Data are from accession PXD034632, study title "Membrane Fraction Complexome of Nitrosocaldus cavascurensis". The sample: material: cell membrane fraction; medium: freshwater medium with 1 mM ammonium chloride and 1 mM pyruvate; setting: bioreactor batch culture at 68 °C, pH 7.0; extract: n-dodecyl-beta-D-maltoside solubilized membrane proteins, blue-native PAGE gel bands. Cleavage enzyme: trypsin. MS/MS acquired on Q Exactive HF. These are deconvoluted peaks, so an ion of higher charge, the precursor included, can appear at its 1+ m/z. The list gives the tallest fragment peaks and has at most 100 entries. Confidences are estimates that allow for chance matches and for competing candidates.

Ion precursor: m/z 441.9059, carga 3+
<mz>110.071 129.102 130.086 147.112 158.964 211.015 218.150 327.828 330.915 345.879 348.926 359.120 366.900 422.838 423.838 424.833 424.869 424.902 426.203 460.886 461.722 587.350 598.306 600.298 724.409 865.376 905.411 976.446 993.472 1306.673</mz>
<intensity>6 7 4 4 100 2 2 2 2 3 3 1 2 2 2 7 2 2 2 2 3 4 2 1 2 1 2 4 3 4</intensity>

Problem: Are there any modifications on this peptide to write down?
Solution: No, none to report.

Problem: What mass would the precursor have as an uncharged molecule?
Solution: By the relation M = (m/z − 1.00728) × 3, M is 1322.696 Da.

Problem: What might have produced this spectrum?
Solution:
- KDENIHNAALAK, 0.99

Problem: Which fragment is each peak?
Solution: [(110.071, "Imm-H"), (129.102, "y1-H2O+"), (130.086, "y1-NH3+"), (147.112, "y1+"), (218.150, "y2+"), (359.120, "internal DEN"), (426.203, "b7++"), (461.722, "b8++"), (587.350, "y6+"), (598.306, "y11++"), (600.298, "b5+"), (724.409, "y7+"), (905.411, "b8-NH3+"), (976.446, "b9-NH3+"), (993.472, "b9+")]

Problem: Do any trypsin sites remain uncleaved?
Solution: Count: 1. Location: after K1.

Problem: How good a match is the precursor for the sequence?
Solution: That is an error of +1.2 ppm, since the calculated m/z is 441.9054.

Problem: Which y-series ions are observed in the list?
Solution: y1, y2, y6, y7 and y11.

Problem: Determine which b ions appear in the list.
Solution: b5, b7, b8 and b9.